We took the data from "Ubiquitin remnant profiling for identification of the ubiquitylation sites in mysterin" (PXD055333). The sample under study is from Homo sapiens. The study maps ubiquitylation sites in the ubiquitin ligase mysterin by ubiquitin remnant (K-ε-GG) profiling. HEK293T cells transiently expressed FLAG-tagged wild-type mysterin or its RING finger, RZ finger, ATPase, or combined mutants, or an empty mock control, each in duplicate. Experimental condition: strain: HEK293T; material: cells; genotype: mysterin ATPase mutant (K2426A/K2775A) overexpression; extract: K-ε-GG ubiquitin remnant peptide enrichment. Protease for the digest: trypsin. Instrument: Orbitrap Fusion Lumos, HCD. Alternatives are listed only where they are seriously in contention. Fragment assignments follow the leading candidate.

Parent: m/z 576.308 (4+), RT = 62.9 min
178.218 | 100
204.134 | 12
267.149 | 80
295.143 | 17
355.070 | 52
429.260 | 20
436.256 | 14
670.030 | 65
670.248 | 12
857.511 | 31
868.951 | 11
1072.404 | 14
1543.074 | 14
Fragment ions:
y2: 204.134
a2: 267.149
b2: 295.143
y8²⁺: 429.260
int(PPLQ): 436.256
y17³⁺: 670.030
y8: 857.511
Match: FFPPLQK[+114.0429]QESEPDKLTVGK
Est. probability: 60%